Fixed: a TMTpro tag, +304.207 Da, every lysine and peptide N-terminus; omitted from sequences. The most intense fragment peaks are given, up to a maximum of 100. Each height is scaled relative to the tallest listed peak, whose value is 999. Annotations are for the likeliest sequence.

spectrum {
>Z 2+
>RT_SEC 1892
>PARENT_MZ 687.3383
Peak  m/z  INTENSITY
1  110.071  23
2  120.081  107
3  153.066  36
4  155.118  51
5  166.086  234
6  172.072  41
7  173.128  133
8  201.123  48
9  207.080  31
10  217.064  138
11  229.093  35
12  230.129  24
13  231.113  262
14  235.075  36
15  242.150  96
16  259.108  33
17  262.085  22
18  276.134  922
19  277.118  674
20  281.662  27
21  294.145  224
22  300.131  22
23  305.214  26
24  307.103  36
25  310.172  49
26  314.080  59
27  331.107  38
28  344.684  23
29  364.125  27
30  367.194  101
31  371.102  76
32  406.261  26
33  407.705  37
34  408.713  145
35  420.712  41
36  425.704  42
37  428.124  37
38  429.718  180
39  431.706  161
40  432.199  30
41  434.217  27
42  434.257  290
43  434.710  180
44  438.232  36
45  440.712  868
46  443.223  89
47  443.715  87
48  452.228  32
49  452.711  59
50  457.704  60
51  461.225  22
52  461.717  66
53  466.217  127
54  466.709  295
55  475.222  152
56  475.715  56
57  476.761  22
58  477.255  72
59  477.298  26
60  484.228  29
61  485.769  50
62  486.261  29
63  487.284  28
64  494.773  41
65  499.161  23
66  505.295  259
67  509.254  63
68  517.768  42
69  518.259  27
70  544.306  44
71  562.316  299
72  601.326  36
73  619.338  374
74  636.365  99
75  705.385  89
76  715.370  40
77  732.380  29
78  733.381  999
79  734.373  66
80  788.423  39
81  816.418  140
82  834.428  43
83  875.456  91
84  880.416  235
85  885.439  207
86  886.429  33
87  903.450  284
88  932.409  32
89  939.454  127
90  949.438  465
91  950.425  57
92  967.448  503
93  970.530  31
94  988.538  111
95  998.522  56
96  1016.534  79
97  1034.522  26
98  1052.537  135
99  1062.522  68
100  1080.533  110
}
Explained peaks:
166.086	y1
294.145	y2
434.257	b1
505.295	b2
562.316	b3
619.338	b4
733.381	b5
880.416	b6
967.448	b7
1080.533	b8
276.134	y2-18
277.118	y2-17
487.284	b2-18
544.306	b3-18
601.326	b4-18
715.370	b5-18
816.418	b6-64
903.450	b7-64
949.438	b7-18
950.425	b7-17
1016.534	b8-64
1062.522	b8-18
406.261	a1
477.298	a2
705.385	a5
939.454	a7
1052.537	a8
172.072	internal-GN
173.128	internal-SI-28
201.123	internal-SI
207.080	internal-M(ox)S-28
217.064	internal-M(ox)S-18
229.093	internal-GGN
235.075	internal-M(ox)S
242.150	internal-IQ
262.085	internal-NM(ox)
300.131	internal-AGGN
120.081	imm(F)
305.214	whole tag
Best candidate: EAGGNM(ox)SIQF
Conf.: high, 99%
Molecular formula: C52[13C]7H93N13[15N]2O20S | Bond coverage: 9 of 9 | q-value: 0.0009 | Protein's organism: Mus musculus

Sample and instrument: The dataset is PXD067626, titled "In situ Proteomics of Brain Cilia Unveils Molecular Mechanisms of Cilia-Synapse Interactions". The sample comes from Mus musculus. Conditions of this sample: extract: streptavidin-enriched biotinylated proteins; fraction: fraction 4. The digest was prepared with trypsin. Fragmentation | HCD.